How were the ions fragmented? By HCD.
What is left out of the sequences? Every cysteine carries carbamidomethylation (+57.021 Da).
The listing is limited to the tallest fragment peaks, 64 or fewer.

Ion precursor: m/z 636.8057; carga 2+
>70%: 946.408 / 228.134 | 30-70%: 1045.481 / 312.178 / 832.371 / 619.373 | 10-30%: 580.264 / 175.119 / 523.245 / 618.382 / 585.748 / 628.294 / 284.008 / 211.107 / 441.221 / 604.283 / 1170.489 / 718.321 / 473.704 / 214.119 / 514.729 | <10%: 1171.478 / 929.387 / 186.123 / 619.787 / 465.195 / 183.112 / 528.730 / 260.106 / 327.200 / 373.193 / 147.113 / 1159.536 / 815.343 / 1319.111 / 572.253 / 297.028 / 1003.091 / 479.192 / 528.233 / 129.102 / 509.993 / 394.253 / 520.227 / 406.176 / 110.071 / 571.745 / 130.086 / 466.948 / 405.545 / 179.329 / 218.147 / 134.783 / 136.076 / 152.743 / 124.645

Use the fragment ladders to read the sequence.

The precursor appears at m/z 636.8057 with charge 2+; its neutral mass is 1271.597 Da.

Starting from water plus a proton (19.018), the y series reads from the C-terminus:
y1 175.119: +156.101 = R
y2 312.178: +137.059 = H
y3 441.221: +129.043 = E
y4 604.283: +163.062 = Y
y5 718.321: +114.038 = N
y6 832.371: +114.050 = N
y7 946.408: +114.037 = N
y8 1045.481: +99.073 = V
y9 1159.536: +114.055 = N
Gap between the last y ion and the whole peptide (MH+): 113.07 = L/I

b ions in order from the N-terminus, measured from a proton (1.007):
b2 228.134: +227.127 = tentatively A + R, or L/I + N, or Q + V, order unknown
b3 327.200: +99.066 = V

Peptide: INVNNNYEHR | calculated mass: 1271.601 Da. The ladders do not distinguish L from I.

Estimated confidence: 0.99
Identified fragments: imm(H) = 110.071 | imm(Y) = 136.076 | y1 = 175.119 | internal NV-CO = 186.123 | b2-NH3 = 211.107 | internal NV = 214.119 | b2 = 228.134 | y2 = 312.178 | b3 = 327.200 | y3 = 441.221 | y7-NH3++ = 465.195 | y7++ = 473.704 | y8-NH3++ = 514.729 | y8++ = 523.245 | y9-NH3++ = 571.745 | y9++ = 580.264 | y4 = 604.283 | parent-NH3++ = 628.294 | y5 = 718.321 | y6-NH3 = 815.343 | y6 = 832.371 | y7-NH3 = 929.387 | y7 = 946.408 | y8 = 1045.481 | y9 = 1159.536